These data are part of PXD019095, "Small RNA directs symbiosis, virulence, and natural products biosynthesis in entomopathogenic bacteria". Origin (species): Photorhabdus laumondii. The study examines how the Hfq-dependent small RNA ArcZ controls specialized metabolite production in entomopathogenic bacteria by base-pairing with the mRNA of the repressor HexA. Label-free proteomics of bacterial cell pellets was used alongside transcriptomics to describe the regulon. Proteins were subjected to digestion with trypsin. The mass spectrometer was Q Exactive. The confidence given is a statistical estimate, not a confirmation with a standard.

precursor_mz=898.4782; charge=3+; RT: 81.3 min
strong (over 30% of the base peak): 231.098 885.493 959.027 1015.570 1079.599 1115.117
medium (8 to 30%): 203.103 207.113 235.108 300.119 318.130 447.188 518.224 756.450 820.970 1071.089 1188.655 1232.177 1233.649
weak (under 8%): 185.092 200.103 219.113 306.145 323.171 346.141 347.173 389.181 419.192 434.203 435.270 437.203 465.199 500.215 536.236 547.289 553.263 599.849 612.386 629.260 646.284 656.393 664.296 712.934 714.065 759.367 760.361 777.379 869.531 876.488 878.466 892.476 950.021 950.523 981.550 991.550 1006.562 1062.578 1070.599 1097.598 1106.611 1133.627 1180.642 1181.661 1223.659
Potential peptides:
1. TESFAQLFEESLLSIETRPGAIVR - very strong
PTMs: none; Elemental formula: C120H193N31O39; Calculated monoisotopic mass: 2692.4072 Da; Backbone bonds with an ion: 14 of 23; Taxon: Photorhabdus laumondii; Order taken from the database: T1-E2, S14-E16, T17-R18, P19-R24
Peak annotations:
- internal-AQ, 200.103
- a2, 203.103
- internal-SF-28, 207.113
- internal-FA, 219.113
- b2, 231.098
- internal-SF, 235.108
- b3-18, 300.119
- internal-SFA, 306.145
- b3, 318.130
- internal-FAQ, 347.173
- internal-SFAQ, 434.203
- y8^2+, 435.270
- a4, 437.203
- b4-18, 447.188
- b4, 465.199
- b5-18, 518.224
- b5, 536.236
- y11^2+, 599.849
- y6, 612.386
- b6-18, 646.284
- y12^2+, 656.393
- b6, 664.296
- y13^2+, 712.934
- y14^2+, 756.450
- b7-18, 759.367
- b7-18 iso1, 760.361
- b7, 777.379
- y15^2+, 820.970
- y8, 869.531
- y16-18^2+, 876.488
- y16^2+, 885.493
- precursor-18^3+, 892.476
- y17-18^2+, 950.021
- y17-18^2+ iso1, 950.523
- y17^2+, 959.027
- y9-17, 981.550
- y18-18^2+, 1006.562
- y18^2+, 1015.570
- y19-18^2+, 1070.599
- y19-17^2+, 1071.089
- y19^2+, 1079.599
- y20-17^2+, 1106.611
- y20^2+, 1115.117
- y11-17, 1181.661
- y21^2+, 1188.655
- y22-17^2+, 1223.659
- y22^2+, 1232.177
Likely co-fragmented peptide: AIADSDAFSIAGGGDTLAAIDLFGIADK (3+), giving y8 878.466, y9 991.550, y10 1062.578, y11 1133.627